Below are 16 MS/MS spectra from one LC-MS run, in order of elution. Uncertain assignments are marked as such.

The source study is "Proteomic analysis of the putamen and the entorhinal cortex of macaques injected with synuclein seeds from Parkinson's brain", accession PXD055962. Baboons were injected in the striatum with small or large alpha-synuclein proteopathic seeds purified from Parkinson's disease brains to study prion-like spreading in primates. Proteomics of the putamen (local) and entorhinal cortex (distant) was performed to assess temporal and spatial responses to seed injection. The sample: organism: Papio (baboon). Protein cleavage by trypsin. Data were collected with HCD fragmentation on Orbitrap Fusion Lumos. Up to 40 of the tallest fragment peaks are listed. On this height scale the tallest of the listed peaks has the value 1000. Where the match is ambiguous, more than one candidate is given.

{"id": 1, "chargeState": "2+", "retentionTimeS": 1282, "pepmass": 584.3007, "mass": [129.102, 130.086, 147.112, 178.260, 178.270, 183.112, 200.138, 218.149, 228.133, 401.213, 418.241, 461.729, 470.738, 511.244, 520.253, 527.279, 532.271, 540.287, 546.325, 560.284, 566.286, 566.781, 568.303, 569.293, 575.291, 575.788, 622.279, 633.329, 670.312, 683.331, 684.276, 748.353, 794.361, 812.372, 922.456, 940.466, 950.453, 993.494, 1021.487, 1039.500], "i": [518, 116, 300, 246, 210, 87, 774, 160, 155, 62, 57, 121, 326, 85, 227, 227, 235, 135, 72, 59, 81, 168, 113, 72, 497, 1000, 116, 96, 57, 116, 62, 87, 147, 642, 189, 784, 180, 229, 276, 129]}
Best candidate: NLKEDGISAAK and a sodium ion in place of a proton (+21.982 Da), position not fixed by the fragments
Probability correct: 0.90
Ions assigned: 147.112 (y1) | 218.149 (y2) | 546.325 (y6) | 683.331 (y7) | 812.372 (y8) | 940.466 (y9) | 470.738 (y9²⁺) | 527.279 (y10²⁺) | 228.133 (b2) | 622.279 (b5) | 950.453 (b9) | 1021.487 (b10) | 511.244 (b10²⁺) | 129.102 (y1-H2O) | 130.086 (y1-NH3) | 794.361 (y8-H2O) | 922.456 (y9-H2O) | 461.729 (y9-H2O²⁺) | 200.138 (a2) | 993.494 (a10) | 575.291 (p-H2O²⁺) | 575.788 (p-NH3²⁺)

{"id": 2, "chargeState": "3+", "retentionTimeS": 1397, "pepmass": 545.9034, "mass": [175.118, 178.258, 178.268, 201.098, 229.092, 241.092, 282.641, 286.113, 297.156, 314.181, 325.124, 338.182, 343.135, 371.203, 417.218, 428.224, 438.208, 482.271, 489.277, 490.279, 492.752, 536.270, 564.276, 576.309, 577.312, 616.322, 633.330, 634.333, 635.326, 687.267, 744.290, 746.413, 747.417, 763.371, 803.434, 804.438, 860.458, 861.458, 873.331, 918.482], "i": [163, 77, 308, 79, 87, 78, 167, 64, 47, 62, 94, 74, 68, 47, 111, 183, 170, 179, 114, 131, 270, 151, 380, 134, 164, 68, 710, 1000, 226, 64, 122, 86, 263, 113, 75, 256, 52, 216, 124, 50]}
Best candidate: N(+0.98)GRDQDGEQAPEYR
Probability correct: 0.95
Molecular formula: C65H98N22O28
Backbone bonds with an ion: 6 of 13
Protein: Myelin-oligodendrocyte glycoprotein (MOG, A0A2I3LPA6)
Residues: 82-95
Order not fixed by the main ion series: N1-D6, Q9-A10, P11-E12
Ions assigned: 175.118 (y1) | 338.182 (y2) | 564.276 (y4) | 282.641 (y4²⁺) | 763.371 (y6) | 687.267 (b6) | 744.290 (b7) | 873.331 (b8) | 297.156 (internal-QAP)

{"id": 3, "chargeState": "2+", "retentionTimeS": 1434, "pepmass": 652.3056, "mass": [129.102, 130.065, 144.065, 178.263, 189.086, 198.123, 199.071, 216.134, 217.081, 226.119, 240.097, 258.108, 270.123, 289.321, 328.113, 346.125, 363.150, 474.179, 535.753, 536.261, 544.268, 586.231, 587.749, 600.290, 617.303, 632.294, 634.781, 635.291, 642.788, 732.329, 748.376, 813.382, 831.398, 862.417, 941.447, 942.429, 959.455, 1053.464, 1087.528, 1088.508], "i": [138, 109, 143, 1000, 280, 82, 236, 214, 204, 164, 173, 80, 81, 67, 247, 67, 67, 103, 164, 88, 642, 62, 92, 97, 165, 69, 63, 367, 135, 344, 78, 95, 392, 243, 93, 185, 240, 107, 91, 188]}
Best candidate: SEPQNLGGTAC(+57.02)R(+14.02)
Probability correct: 0.35
Ions assigned: 635.291 (y6) | 748.376 (y7) | 862.417 (y8) | 1087.528 (y10) | 544.268 (y10²⁺) | 217.081 (b2) | 535.753 (y10-NH3²⁺) | 199.071 (b2-H2O) | 189.086 (a2)

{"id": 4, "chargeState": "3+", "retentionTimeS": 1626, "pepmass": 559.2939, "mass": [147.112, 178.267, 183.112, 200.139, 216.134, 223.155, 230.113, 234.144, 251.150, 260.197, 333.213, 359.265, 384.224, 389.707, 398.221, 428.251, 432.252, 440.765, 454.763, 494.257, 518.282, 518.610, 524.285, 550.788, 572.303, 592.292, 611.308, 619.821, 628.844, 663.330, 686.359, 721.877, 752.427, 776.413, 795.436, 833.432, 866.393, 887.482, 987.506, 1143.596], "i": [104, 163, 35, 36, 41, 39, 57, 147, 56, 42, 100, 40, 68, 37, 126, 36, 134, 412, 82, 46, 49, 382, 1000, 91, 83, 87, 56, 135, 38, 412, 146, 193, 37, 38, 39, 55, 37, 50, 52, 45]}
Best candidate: KADIGVAM(+57.02)GIAGSDVSK
Probability correct: 0.70
Ions assigned: 147.112 (y1) | 234.144 (y2) | 333.213 (y3) | 592.292 (y6) | 663.330 (y7) | 776.413 (y8) | 833.432 (y9) | 200.139 (b2) | 428.251 (b4) | 216.134 (y2-H2O) | 183.112 (b2-NH3)

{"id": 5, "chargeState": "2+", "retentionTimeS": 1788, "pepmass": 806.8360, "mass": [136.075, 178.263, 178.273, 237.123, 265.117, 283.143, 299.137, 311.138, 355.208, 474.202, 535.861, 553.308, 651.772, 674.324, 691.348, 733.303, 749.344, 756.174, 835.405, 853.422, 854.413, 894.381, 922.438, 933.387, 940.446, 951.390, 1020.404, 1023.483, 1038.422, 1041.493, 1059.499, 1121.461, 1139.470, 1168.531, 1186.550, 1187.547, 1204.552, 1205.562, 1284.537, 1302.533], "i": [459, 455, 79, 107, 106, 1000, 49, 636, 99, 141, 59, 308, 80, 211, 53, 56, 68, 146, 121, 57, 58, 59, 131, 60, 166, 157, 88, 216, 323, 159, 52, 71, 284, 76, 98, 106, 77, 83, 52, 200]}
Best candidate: FYYTSGSSS(+79.97)PTHAK
Probability correct: 0.70
Not ruled out: FYYTSGSS(+79.97)SPTHAK (prob. 0.15); FYYTSGS(+79.97)SSPTHAK (prob. 0.10)
The doubt is over which residue is modified.
Protein: Claudin (CLDN11, A0A8I5NFZ2)
Residues: 190-203
Ions assigned for the first candidate: 355.208 (y3) | 553.308 (y5) | 951.390 (y9) | 1038.422 (y10) | 1139.470 (y11) | 1302.533 (y12) | 651.772 (y12²⁺) | 733.303 (y13²⁺) | 311.138 (b2) | 474.202 (b3) | 853.422 (y9-H3PO4) | 933.387 (y9-H2O) | 940.446 (y10-H3PO4) | 1020.404 (y10-H2O) | 1041.493 (y11-H3PO4) | 1121.461 (y11-H2O) | 1204.552 (y12-H3PO4) | 283.143 (a2) | 237.123 (internal-YT-CO) | 265.117 (internal-YT) | 136.075 (immonium Y) | 1205.562 (y12-H3PO4 isotope)

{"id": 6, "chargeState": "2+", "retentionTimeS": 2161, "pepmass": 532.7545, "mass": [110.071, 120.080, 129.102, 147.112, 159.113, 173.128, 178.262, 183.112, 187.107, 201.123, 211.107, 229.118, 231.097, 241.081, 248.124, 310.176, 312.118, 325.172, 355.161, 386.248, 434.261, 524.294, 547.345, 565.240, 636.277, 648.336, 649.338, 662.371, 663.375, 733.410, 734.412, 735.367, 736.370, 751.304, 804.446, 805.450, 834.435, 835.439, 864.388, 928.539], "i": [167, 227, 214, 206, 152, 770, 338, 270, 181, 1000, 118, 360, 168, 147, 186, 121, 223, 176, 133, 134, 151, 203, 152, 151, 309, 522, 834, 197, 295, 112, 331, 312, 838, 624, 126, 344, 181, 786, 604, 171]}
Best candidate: SLLDAC(+57.02)E(+14.02)SR
Probability correct: 0.80
Not ruled out: SLLDAC(+57.02)ESR(+14.02) (prob. 0.05)
The doubt is over which residue is modified.
Protein: Spectrin beta chain (SPTBN1, A0A2I3M122)
Residues: 1897-1905
Ions assigned for the first candidate: 565.240 (y4) | 636.277 (y5) | 751.304 (y6) | 864.388 (y7) | 201.123 (b2) | 183.112 (b2-H2O) | 173.128 (a2)

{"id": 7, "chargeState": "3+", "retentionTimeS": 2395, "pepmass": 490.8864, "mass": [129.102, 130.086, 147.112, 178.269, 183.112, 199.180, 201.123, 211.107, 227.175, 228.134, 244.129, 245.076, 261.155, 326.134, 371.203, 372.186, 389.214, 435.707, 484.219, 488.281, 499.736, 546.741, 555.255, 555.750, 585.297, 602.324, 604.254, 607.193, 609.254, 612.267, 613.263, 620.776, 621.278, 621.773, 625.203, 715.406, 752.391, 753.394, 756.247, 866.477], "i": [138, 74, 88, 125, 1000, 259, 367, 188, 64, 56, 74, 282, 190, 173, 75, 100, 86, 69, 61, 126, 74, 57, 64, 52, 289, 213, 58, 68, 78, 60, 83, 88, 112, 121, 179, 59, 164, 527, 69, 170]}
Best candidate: EVDEQMLNVQNK with an aluminium ion in place of three protons (+23.958 Da) (unlocalised)
Probability correct: 0.90
Ions assigned: 147.112 (y1) | 261.155 (y2) | 389.214 (y3) | 488.281 (y4) | 602.324 (y5) | 715.406 (y6) | 621.773 (y10²⁺) | 625.203 (b5) | 756.247 (b6) | 129.102 (y1-H2O) | 130.086 (y1-NH3) | 244.129 (y2-NH3) | 371.203 (y3-H2O) | 372.186 (y3-NH3) | 585.297 (y5-NH3) | 613.263 (y10-NH3²⁺) | 211.107 (b2-H2O) | 607.193 (b5-H2O) | 201.123 (a2)

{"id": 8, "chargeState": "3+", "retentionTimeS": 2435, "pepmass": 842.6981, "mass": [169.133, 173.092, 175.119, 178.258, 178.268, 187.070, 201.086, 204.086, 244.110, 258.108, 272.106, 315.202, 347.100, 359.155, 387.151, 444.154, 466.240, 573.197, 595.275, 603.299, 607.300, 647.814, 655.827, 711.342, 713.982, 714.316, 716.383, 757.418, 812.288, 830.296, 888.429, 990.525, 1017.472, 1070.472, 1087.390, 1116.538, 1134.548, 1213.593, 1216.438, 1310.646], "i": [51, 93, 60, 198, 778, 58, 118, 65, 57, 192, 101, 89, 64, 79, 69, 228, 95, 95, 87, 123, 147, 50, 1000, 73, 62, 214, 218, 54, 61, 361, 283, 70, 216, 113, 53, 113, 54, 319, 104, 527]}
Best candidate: unassigned

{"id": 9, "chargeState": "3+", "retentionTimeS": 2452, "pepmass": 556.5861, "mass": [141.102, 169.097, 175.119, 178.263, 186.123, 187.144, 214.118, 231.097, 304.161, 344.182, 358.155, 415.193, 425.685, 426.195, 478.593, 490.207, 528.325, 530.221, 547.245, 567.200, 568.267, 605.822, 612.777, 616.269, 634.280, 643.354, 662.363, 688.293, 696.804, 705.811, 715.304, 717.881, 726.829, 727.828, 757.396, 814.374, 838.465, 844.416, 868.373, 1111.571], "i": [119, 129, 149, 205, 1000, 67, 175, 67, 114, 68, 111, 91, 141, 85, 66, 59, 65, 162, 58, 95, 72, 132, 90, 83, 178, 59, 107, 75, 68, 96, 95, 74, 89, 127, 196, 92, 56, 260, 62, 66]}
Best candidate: NVTELNEPLSNEER with an aluminium ion in place of three protons (+23.958 Da); the site is not settled
Probability correct: 0.90
Protein: Tyrosine 3-monooxygenase/tryptophan 5-monooxygenase activation protein gamma (YWHAG, A0A096NJN7)
Residues: 29-42
Ions assigned: 175.119 (y1) | 304.161 (y2) | 547.245 (y4) | 634.280 (y5) | 844.416 (y7) | 612.777 (y10²⁺) | 727.828 (y12²⁺) | 214.118 (b2) | 415.193 (y3-H2O) | 530.221 (y4-NH3) | 616.269 (y5-H2O) | 490.207 (y8-H2O²⁺) | 426.195 (b4-H2O) | 186.123 (a2) | 231.097 (internal-TE) | 344.182 (internal-TEL)

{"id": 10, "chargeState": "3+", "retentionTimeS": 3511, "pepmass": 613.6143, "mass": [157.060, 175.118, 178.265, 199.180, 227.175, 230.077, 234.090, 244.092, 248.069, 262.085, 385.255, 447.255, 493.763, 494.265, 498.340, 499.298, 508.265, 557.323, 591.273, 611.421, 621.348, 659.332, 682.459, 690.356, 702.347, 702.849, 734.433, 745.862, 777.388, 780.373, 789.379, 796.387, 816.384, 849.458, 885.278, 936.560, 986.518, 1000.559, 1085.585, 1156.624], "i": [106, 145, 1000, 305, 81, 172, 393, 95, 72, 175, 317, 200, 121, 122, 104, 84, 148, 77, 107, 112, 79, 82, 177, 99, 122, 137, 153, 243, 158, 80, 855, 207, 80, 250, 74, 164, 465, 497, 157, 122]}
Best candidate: not identified

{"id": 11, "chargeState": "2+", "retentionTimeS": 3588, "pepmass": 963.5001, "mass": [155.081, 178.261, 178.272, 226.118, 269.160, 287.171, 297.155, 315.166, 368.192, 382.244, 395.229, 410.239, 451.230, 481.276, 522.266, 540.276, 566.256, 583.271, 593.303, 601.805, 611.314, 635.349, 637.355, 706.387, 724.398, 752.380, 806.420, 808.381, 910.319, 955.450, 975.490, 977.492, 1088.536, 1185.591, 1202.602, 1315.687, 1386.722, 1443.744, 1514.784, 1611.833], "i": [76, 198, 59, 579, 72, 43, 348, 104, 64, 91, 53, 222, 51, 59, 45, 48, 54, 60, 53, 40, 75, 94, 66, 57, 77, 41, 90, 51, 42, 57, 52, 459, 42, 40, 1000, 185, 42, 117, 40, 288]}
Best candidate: ATAAPAGALPQPQDLEFTK
Probability correct: 0.75
Ions assigned: 395.229 (y3) | 637.355 (y5) | 752.380 (y6) | 977.492 (y8) | 1202.602 (y10) | 601.805 (y10²⁺) | 1315.687 (y11) | 1386.722 (y12) | 1443.744 (y13) | 1514.784 (y14) | 1611.833 (y15) | 806.420 (y15²⁺) | 315.166 (b4) | 540.276 (b7) | 611.314 (b8) | 724.398 (b9) | 155.081 (b2-H2O) | 226.118 (b3-H2O) | 297.155 (b4-H2O) | 522.266 (b7-H2O) | 593.303 (b8-H2O) | 706.387 (b9-H2O) | 287.171 (a4) | 410.239 (internal-ALPQ) | 451.230 (internal-PQPQ) | 566.256 (internal-PQPQD) | 583.271 (internal-PQDLE)

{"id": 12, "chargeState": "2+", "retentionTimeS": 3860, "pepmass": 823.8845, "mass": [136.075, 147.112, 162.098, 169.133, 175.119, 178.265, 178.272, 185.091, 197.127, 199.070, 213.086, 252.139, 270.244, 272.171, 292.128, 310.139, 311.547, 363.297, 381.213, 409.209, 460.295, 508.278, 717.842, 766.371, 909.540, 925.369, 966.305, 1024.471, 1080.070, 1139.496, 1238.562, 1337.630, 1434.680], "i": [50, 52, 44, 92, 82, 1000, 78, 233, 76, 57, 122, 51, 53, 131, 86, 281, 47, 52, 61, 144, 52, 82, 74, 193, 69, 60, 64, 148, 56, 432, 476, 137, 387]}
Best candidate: DPPVVDC(+71.04)TC(+57.02)FGLPR
Probability correct: 0.70
Ions assigned: 175.119 (y1) | 272.171 (y2) | 1024.471 (y8) | 1139.496 (y9) | 1238.562 (y10) | 1337.630 (y11) | 1434.680 (y12) | 717.842 (y12²⁺) | 766.371 (y13²⁺) | 213.086 (b2) | 310.139 (b3) | 409.209 (b4) | 508.278 (b5) | 292.128 (b3-H2O) | 185.091 (a2) | 381.213 (a4) | 169.133 (internal-PV-CO) | 197.127 (internal-PV)

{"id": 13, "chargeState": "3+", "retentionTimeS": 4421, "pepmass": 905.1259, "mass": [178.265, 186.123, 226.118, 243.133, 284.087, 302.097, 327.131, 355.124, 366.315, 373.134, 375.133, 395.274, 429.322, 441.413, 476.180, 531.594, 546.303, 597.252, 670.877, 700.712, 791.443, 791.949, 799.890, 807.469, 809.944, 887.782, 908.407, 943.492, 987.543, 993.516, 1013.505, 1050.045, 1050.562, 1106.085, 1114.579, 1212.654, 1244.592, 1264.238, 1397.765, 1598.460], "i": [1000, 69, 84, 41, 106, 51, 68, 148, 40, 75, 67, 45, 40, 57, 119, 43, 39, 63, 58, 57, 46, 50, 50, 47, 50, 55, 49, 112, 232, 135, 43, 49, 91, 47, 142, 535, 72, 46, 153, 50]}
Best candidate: EGDALELTC(+57.02)E(+14.02)AIGKPQPVMVTWVR
Probability correct: 0.40
Ions assigned: 987.543 (y8) | 1212.654 (y10) | 670.877 (y11²⁺) | 1397.765 (y12) | 791.443 (y14²⁺) | 993.516 (y17²⁺) | 1114.579 (y19²⁺) | 302.097 (b3) | 373.134 (b4) | 799.890 (b15²⁺) | 284.087 (b3-H2O) | 355.124 (b4-H2O) | 597.252 (b6-H2O) | 186.123 (internal-GK) | 226.118 (internal-PQ) | 243.133 (internal-LE) | 375.133 (internal-C(+57.02)E(+14.02)A) | 476.180 (internal-TC(+57.02)E(+14.02)A) | 791.949 (y14²⁺ isotope)

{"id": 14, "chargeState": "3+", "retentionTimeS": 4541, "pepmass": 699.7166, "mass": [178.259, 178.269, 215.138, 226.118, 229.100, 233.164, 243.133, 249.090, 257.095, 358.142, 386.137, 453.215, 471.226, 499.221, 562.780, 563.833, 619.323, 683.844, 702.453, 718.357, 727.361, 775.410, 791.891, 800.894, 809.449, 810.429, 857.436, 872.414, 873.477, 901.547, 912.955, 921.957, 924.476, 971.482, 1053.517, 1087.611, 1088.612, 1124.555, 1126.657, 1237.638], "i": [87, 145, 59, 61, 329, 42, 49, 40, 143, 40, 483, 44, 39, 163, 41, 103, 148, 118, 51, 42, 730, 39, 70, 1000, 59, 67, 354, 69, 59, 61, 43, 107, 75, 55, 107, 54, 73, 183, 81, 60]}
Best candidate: (+57.02)-APPSVFSEVPQAQPVLVFK
Probability correct: 0.35
Ions assigned: 702.453 (y6) | 901.547 (y8) | 1126.657 (y10) | 563.833 (y10²⁺) | 226.118 (b2) | 872.414 (b8) | 971.482 (b9)

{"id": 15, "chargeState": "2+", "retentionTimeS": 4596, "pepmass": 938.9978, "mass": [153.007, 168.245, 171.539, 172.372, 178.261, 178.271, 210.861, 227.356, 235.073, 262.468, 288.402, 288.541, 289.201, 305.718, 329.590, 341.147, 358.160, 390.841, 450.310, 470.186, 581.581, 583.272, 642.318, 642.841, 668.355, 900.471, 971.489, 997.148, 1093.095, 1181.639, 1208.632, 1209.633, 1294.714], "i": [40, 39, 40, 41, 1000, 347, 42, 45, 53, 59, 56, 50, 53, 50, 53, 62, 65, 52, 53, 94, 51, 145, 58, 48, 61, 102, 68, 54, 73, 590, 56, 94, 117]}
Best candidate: PQDELLPLAGPGSQWLR
Probability correct: 0.90
Molecular formula: C85H133N23O25
Backbone bonds with an ion: 6 of 16
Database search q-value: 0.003
Protein: Reticulon (RTN1, A0A096NVF6)
Residues: 7-23
Order not fixed by the main ion series: P1-D3, P7-L8, G10-R17
Ions assigned: 900.471 (y8) | 971.489 (y9) | 1181.639 (y11) | 1294.714 (y12) | 341.147 (b3) | 470.186 (b4) | 583.272 (b5) | 358.160 (internal-DEL)

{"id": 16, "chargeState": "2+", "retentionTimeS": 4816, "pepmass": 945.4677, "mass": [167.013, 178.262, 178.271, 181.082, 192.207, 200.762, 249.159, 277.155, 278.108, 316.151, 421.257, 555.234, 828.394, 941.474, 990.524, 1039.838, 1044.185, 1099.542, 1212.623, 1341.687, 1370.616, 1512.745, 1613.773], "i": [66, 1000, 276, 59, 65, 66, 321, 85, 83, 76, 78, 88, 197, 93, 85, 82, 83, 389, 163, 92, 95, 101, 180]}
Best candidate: YITGDQLGTLYQ(+0.98)DFVR
Probability correct: 0.85
Molecular formula: C86H128N20O28
Backbone bonds with an ion: 7 of 15
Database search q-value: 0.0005
Protein: phosphopyruvate hydratase (ENO2, A0A096MTX5)
Residues: 270-285
Order not fixed by the main ion series: Y1-I2, G4-Q6, G8-T9, Y11-D13, F14-R16
Ions assigned: 421.257 (y3) | 828.394 (y6) | 941.474 (y7) | 1099.542 (y9) | 1212.623 (y10) | 1512.745 (y13) | 1613.773 (y14) | 277.155 (b2) | 249.159 (a2)